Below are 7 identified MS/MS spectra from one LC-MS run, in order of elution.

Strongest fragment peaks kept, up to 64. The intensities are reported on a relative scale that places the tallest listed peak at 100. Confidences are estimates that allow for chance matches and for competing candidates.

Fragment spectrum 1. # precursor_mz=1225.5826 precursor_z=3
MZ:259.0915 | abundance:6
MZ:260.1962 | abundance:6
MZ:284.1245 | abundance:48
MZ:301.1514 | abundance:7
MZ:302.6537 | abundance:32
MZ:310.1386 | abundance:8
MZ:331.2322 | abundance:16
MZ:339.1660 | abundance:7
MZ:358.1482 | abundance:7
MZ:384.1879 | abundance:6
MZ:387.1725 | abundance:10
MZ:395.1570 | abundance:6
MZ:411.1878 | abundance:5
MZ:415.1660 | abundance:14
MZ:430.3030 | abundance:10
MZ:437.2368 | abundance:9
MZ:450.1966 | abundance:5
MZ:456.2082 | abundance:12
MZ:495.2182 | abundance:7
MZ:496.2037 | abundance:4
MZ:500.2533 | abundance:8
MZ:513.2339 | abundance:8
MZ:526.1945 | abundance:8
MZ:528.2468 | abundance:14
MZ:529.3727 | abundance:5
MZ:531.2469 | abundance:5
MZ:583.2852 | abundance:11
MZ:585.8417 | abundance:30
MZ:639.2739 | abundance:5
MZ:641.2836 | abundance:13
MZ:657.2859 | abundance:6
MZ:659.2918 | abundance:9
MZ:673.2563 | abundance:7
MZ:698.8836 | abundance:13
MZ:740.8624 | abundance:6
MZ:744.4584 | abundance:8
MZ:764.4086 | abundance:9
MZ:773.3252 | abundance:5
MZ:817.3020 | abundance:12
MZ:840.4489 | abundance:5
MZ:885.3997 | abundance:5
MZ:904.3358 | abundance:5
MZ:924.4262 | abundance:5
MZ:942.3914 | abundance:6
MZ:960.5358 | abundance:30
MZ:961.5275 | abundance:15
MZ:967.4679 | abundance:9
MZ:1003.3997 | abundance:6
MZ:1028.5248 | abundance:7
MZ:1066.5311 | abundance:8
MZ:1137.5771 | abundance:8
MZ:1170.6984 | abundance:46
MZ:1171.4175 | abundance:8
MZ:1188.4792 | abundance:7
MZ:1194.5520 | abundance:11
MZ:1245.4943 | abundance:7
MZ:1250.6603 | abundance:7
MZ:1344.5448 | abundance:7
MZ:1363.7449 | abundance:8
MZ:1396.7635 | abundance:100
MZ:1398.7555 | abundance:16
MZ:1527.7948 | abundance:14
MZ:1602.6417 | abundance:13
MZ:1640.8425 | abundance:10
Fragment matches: 260.1962: y2 | 284.1245: int PEG | 331.2322: y3 | 384.1879: b4 | 430.3030: y4 | 437.2368: int PEPI | 456.2082: int PTEQ | 495.2182: b5-18 | 496.2037: b5-17 | 513.2339: b5 | 529.3727: y5 | 585.8417: y11^2+ | 641.2836: b6 | 698.8836: y13^2+ | 744.4584: y7 | 764.4086: y14^2+ | 960.5358: y9 | 1188.4792: b11 | 1245.4943: b12 | 1396.7635: y13 | 1527.7948: y14 | 1602.6417: b15
ID: ANPTEQMDDSVGVEEPEGM[Oxidation]LMPEPISESQVVALK as its M+2 isotope, probability 0.85
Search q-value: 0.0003
Protein: Calpain A (EmuJ_000911200, A0A068Y9K5)
Protein's organism: Echinococcus multilocularis
Neutral mass: 3673.726 Da (M+2 peak)

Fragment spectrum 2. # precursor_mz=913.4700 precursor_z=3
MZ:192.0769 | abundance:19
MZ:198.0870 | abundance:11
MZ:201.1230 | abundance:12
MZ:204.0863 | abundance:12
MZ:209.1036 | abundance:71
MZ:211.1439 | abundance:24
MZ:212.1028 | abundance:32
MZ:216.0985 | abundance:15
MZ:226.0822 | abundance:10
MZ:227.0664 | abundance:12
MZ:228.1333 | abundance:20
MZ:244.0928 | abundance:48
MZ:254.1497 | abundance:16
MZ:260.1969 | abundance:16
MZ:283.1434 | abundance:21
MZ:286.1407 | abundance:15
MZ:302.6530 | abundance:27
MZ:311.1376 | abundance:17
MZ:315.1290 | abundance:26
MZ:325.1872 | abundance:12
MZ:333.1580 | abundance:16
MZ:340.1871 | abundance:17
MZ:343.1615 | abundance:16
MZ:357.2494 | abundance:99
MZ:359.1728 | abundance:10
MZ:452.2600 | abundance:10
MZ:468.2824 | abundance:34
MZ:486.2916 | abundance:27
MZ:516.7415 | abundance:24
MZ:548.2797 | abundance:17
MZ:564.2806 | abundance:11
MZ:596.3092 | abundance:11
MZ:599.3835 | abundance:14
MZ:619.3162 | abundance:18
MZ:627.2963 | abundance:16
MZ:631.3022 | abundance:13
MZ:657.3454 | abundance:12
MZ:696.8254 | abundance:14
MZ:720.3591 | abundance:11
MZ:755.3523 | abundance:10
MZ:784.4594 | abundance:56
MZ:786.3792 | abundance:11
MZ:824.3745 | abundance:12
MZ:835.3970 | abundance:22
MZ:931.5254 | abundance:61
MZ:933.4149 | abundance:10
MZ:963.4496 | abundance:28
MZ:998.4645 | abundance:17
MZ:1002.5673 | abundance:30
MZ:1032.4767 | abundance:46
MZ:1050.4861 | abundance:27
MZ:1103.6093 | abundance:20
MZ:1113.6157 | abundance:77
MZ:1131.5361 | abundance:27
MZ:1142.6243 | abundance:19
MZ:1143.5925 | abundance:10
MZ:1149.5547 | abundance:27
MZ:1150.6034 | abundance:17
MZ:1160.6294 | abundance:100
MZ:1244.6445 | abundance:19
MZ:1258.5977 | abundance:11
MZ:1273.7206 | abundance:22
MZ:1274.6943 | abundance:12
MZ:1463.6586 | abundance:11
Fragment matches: 198.0870: int QS-18 | 209.1036: b2 | 211.1439: int PL | 216.0985: int QS | 228.1333: int VQ | 244.0928: int DQ | 260.1969: y2 | 315.1290: int QDA | 333.1580: int FGQ | 340.1871: int PLE | 343.1615: int VQD | 357.2494: y3 | 468.2824: y4-18 | 486.2916: y4 | 516.7415: b10-18^2+ | 548.2797: b5 | 599.3835: y5 | 619.3162: b6 | 627.2963: int PLEATD | 696.8254: b13^2+ | 720.3591: b7 | 784.4594: y7 | 835.3970: b8 | 931.5254: y8 | 963.4496: b9 | 1002.5673: y9 | 1032.4767: b10-18 | 1050.4861: b10 | 1103.6093: y10 | 1131.5361: b11-18 | 1142.6243: y11-18 | 1143.5925: y11-17 | 1149.5547: b11 | 1160.6294: y11 | 1273.7206: y12 | 1463.6586: b14
ID: AHPLEATDQSVQDALGTAFGQIEPLK as its M+2 isotope, probability 0.99
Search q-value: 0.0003
Protein: Ankyrin 23:unc44 (EmuJ_000467200, A0A068XYE0)
Protein's organism: Echinococcus multilocularis
Neutral mass: 2737.388 Da (M+2 peak)

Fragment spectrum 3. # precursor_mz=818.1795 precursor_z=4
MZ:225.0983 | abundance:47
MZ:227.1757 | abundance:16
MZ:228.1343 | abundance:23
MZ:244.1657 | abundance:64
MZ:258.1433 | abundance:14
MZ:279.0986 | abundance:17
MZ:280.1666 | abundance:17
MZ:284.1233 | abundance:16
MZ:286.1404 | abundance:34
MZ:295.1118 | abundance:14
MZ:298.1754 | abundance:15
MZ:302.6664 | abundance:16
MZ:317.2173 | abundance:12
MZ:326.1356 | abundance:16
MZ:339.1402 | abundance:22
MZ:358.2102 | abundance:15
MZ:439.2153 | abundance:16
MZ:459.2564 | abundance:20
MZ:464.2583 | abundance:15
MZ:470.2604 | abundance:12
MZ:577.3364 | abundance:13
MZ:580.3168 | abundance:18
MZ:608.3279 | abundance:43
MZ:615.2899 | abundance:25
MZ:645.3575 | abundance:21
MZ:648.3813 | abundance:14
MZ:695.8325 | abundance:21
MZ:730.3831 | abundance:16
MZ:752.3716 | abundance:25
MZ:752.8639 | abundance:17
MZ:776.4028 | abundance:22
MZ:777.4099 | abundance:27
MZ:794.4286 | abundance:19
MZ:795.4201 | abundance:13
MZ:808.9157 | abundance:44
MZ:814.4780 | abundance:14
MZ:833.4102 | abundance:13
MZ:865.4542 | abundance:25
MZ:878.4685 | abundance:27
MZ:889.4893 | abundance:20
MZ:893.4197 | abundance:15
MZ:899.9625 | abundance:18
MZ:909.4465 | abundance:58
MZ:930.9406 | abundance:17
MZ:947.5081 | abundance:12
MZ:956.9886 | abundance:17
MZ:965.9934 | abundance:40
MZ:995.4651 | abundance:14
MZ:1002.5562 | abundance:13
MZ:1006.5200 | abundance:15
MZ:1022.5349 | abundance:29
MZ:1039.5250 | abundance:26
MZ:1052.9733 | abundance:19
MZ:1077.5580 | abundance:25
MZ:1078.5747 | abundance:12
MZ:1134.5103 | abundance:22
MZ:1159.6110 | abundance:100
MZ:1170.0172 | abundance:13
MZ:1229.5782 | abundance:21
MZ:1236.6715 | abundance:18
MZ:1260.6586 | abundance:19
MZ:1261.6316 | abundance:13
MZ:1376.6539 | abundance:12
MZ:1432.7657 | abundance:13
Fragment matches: 225.0983: b2 | 317.2173: y3 | 339.1402: b3 | 464.2583: y4 | 577.3364: y5 | 648.3813: y6 | 695.8325: b12^2+ | 752.3716: b13^2+ | 777.4099: y7 | 808.9157: b14^2+ | 865.4542: b15^2+ | 878.4685: y8 | 899.9625: b16-18^2+ | 956.9886: b17-18^2+ | 965.9934: b17^2+ | 1006.5200: y9 | 1039.5250: b18^2+ | 1077.5580: y10 | 1261.6316: b11
ID: SHNPIKNGEFHEILLSNFLAQTEALM[Oxidation]LGK as its M+2 isotope, probability 0.99
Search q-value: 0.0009
Protein: Glucose-6-phosphate isomerase (PGI, A7LKP5)
Protein's organism: Echinococcus multilocularis
Neutral mass: 3268.689 Da (M+2 peak)

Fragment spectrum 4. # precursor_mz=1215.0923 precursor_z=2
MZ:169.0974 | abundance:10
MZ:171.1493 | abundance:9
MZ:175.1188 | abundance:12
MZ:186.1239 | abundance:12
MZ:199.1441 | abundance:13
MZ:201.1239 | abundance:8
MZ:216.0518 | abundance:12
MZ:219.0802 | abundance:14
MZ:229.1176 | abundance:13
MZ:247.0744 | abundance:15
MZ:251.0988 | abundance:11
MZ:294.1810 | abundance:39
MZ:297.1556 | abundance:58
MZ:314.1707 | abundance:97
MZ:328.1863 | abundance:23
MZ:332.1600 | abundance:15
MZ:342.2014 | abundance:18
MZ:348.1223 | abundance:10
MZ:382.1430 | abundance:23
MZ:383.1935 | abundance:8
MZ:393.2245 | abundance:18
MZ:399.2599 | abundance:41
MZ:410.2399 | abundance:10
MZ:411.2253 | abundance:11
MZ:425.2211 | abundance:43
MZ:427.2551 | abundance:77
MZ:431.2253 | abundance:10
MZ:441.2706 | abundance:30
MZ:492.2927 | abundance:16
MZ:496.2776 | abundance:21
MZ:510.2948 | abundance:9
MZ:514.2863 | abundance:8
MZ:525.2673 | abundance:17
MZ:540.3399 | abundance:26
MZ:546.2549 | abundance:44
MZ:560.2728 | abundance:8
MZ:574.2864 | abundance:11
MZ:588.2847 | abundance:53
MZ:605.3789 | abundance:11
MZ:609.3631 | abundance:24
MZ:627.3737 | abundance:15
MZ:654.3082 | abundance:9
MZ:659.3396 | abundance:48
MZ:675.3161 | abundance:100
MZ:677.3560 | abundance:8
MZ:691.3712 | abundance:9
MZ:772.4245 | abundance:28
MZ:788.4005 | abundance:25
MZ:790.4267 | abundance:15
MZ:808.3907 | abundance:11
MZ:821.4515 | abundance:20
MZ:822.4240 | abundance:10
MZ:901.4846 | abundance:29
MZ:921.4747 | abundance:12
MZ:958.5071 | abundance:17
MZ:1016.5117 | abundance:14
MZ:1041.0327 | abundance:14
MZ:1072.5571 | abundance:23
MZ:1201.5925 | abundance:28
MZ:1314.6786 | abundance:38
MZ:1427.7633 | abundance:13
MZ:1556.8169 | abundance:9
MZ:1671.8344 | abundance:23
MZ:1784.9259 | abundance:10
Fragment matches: 175.1188: y1 | 219.0802: a2 | 247.0744: b2 | 297.1556: int PAQ | 342.2014: int EIV | 348.1223: b3 | 393.2245: y3 | 410.2399: int PAQI | 492.2927: y4 | 525.2673: int PAQID | 605.3789: y5 | 654.3082: int PAQIDE | 821.4515: y7 | 958.5071: y8 | 1041.0327: y18^2+ | 1072.5571: y9 | 1201.5925: y10 | 1314.6786: y11 | 1427.7633: y12 | 1556.8169: y13 | 1671.8344: y14 | 1784.9259: y15
ID: DMTPAQIDEILENHSEIVFAR as its M+1 isotope, probability 0.99
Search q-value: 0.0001
Protein: Sodium/potassium-transporting ATPase subunit alpha (EmuJ_000342600, A0A068Y2K7)
Protein's organism: Echinococcus multilocularis
Neutral mass: 2428.170 Da (M+1 peak)

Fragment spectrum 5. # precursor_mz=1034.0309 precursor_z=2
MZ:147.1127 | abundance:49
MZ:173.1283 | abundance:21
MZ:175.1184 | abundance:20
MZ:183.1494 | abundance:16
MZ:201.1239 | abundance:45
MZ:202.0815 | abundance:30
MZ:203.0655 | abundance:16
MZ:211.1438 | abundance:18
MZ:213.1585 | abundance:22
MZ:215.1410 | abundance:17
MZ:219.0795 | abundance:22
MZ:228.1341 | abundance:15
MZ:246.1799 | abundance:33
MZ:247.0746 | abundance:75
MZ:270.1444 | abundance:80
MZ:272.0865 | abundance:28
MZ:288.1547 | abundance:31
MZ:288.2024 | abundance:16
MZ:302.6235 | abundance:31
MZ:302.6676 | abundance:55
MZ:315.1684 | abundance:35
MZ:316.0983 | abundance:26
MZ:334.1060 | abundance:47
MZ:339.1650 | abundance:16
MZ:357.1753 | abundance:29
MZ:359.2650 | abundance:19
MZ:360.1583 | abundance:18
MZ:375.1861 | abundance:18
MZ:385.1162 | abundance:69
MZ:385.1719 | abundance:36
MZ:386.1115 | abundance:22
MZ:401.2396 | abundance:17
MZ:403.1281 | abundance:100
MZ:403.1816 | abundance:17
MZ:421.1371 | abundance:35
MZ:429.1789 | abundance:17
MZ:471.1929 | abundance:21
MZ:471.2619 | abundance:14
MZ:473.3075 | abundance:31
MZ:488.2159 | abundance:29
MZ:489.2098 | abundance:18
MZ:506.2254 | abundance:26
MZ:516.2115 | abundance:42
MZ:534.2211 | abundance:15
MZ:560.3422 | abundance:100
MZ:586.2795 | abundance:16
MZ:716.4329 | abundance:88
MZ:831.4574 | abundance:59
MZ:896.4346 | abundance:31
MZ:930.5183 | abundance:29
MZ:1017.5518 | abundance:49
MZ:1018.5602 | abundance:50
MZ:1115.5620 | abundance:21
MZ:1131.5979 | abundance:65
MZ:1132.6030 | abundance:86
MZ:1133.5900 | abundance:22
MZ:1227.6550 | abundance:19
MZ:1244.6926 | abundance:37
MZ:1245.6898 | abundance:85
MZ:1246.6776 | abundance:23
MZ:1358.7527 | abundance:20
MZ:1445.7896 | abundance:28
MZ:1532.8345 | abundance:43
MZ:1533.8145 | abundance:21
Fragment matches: 147.1127: y1 | 173.1283: int SI-28 | 201.1239: int SI | 202.0815: int NS | 203.0655: int DS | 213.1585: int LV | 219.0795: a2 | 228.1341: int LN | 246.1799: y2 | 247.0746: b2 | 270.1444: int SSI-18 | 288.1547: int SSI | 315.1684: int LNS | 316.0983: b3-18 | 334.1060: b3 | 359.2650: y3 | 375.1861: int SSIS | 401.2396: int ISSL | 403.1281: b4-18 | 403.1816: int DSSI | 421.1371: b4 | 473.3075: y4 | 506.2254: a5 | 516.2115: b5-18 | 534.2211: b5 | 560.3422: y5 | 716.4329: y7 | 831.4574: y8 | 930.5183: y9 | 1017.5518: y10 | 1018.5602: y10 iso1 | 1131.5979: y11 | 1132.6030: y11 iso1 | 1227.6550: y12-17 | 1244.6926: y12 | 1245.6898: y12 iso1
ID: MDSSISSLLNSVDGVSNLVK as its M+2 isotope, probability 0.99
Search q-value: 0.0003
Protein: Exocyst complex component 8 (EmuJ_000902400, A0A068YGA8)
Protein's organism: Echinococcus multilocularis
Neutral mass: 2066.047 Da (M+2 peak)

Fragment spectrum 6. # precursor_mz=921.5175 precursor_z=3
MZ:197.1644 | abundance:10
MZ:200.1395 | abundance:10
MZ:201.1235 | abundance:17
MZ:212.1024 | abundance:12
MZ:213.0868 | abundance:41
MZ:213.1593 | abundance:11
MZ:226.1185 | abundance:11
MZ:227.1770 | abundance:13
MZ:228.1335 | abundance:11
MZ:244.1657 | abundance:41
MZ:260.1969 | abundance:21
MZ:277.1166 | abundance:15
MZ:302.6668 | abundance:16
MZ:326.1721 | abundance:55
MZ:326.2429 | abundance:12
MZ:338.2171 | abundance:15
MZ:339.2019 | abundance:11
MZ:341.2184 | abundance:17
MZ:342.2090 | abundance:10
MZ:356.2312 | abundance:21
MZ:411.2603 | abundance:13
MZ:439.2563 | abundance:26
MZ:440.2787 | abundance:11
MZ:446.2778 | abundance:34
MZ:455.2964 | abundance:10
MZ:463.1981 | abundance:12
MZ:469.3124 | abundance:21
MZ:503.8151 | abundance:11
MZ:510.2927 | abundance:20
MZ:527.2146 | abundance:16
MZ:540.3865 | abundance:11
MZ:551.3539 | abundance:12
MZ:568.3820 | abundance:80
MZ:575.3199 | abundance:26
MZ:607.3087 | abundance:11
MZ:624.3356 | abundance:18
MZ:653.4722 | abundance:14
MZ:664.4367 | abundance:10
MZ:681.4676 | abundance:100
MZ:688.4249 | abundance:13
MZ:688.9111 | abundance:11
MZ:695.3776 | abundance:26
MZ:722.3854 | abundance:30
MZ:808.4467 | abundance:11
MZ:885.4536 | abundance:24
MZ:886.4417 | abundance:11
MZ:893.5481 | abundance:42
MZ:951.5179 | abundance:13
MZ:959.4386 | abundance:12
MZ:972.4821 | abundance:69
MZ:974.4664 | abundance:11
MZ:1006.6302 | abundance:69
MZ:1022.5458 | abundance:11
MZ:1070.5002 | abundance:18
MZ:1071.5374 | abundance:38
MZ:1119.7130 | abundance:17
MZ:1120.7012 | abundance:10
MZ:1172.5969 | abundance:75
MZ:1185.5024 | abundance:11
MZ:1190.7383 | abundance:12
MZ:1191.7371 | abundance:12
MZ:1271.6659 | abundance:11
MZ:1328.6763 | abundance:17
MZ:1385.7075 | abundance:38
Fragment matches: 200.1395: int NI-28 | 201.1235: int VT | 213.0868: int PD | 213.1593: int LV | 226.1185: b2-17 | 227.1770: int IL | 228.1335: int NI | 260.1969: y2 | 277.1166: int FE | 326.1721: int IPD | 326.2429: int ILV | 338.2171: b3-18 | 339.2019: b3-17 | 341.2184: int NIL | 356.2312: b3 | 439.2563: int IPDL | 446.2778: y3 | 463.1981: int FEW | 469.3124: b4 | 503.8151: b9^2+ | 510.2927: int PDLLA | 527.2146: int SYFE | 540.3865: a5 | 551.3539: b5-17 | 568.3820: b5 | 575.3199: y4 | 624.3356: int PDLLAN | 653.4722: a6 | 664.4367: b6-17 | 681.4676: b6 | 688.4249: b13^2+ | 722.3854: y5 | 885.4536: y6 | 893.5481: b8 | 972.4821: y7 | 1006.6302: b9 | 1071.5374: y8 | 1119.7130: b10 | 1172.5969: y9 | 1190.7383: b11 | 1191.7371: b11 iso1 | 1271.6659: y10 | 1328.6763: y11 | 1385.7075: y12
ID: KNILVIPDLLANAGGVTVSYFEWLK as its M+2 isotope, probability 0.95
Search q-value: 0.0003
Protein: Glutamate dehydrogenase (A0A068Y8H1)
Protein's organism: Echinococcus multilocularis
Neutral mass: 2761.531 Da (M+2 peak)

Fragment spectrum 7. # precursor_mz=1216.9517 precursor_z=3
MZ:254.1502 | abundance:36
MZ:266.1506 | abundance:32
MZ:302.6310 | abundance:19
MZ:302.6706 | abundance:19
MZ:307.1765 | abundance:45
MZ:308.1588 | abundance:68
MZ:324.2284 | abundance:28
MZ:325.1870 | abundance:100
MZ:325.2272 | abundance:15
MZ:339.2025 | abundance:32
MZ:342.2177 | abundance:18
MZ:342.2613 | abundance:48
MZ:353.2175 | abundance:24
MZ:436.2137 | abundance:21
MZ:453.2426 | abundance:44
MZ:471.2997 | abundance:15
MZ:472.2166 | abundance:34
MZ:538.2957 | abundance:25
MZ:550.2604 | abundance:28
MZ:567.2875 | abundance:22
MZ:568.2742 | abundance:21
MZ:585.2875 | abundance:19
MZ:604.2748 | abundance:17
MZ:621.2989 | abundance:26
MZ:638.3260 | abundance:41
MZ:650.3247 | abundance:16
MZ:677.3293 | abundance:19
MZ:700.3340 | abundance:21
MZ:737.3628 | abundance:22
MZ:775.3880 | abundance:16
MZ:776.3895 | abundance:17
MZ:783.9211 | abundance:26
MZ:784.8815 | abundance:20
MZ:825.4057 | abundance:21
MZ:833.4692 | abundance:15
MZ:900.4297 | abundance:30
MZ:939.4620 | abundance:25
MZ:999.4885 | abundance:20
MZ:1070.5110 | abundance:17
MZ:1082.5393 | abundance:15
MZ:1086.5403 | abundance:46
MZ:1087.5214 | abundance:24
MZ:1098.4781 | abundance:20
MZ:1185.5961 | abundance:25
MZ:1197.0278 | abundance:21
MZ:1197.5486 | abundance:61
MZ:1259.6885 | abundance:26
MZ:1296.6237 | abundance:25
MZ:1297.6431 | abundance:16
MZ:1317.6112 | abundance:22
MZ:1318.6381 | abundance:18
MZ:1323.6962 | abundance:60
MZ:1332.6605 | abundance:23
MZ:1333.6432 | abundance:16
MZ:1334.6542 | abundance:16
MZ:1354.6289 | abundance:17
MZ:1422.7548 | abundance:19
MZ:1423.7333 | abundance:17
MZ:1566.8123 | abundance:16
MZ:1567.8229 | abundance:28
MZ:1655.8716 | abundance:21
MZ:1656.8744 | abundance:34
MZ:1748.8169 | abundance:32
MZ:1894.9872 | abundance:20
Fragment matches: 307.1765: b3-18 | 308.1588: b3-17 | 324.2284: int PLL | 325.1870: b3 | 339.2025: int PLQ | 436.2137: b4-17 | 453.2426: b4 | 550.2604: b5-17 | 567.2875: b5 | 621.2989: b6-17 | 638.3260: b6 | 783.9211: y13^2+ | 833.4692: y14^2+ | 939.4620: b9 | 1070.5110: b10
ID: NPLQNATEAMVAAQEWLDVPLLIRPEEM[Oxidation]IDPK as its M+1 isotope, probability 0.85
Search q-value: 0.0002
Protein: Filamin (EmuJ_000859700, A0A068YFL8)
Protein's organism: Echinococcus multilocularis
Neutral mass: 3647.833 Da (M+1 peak)

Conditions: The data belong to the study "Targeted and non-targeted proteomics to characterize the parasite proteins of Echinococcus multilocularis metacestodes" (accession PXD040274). Origin (species): Echinococcus multilocularis. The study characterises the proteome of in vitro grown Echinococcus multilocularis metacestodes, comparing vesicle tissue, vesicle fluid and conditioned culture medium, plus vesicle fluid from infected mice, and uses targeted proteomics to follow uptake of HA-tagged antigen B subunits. Sample conditions: material: metacestode vesicle tissue; method: nanoLC C18, Q Exactive, data-dependent label-free. Peptides were generated by digestion with trypsin. The method of fragmentation was HCD.